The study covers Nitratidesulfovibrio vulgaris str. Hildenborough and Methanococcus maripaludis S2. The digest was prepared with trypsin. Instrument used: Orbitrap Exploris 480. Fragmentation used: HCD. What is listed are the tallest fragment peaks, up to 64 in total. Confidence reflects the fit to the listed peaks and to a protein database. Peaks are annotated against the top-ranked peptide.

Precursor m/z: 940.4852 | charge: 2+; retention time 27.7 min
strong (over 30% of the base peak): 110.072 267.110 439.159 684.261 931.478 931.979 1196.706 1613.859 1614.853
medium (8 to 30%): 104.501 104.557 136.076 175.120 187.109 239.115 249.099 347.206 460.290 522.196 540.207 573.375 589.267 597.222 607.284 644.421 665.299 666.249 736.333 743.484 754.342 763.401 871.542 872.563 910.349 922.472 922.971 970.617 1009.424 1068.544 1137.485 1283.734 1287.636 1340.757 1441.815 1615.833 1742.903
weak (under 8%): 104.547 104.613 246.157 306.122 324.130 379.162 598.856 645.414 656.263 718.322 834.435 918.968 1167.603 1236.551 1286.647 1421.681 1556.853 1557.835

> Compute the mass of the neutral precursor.
1878.956 Da, the result of (m/z minus 1.00728) times 2.

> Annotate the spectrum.
175.120 [y1 +R]; 246.157 [y2 +A]; 347.206 [y3 +T]; 460.290 [y4 +L]; 573.375 [y5 +L]; 644.421 [y6 +A]; 743.484 [y7 +V]; 871.542 [y8 +Q]; 970.617 [y9 +V]; 1196.706 [y11 +PE]; 598.856 [y11^2]; 1283.734 [y12 +S]; 1340.757 [y13 +G]; 1441.815 [y14 +T]; 1556.853 [y15 +D]; 1613.859 [y16 +G]; 1742.903 [y17 +E]; 267.110 [b2 +HE]; 324.130 [b3 +G]; 439.159 [b4 +D]; 540.207 [b5 +T]; 597.222 [b6 +G]; 684.261 [b7 +S]; 910.349 [b9 +PE]; 1009.424 [b10 +V]; 1137.485 [b11 +Q]; 1236.551 [b12 +V]; 249.099 [b2-18]; 306.122 [b3-18]; 522.196 [b5-18]; 666.249 [b7-18]; 239.115 [a2]; 656.263 [a7]; 931.478 [parent-18^2]; 931.979 [parent-17^2]; 110.072 [imm. H]; 1614.853 [y16 13C]

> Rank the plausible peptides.
1. HEGDTGSPEVQVALLTAR (firm)

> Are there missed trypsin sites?
Missed cleavages: none.

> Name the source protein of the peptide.
Small ribosomal subunit protein uS15 (rpsO, Q72ER5, Nitratidesulfovibrio vulgaris), residues 18 to 35.

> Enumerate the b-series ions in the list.
b2, b3, b4, b5, b6, b7, b9, b10, b11 and b12.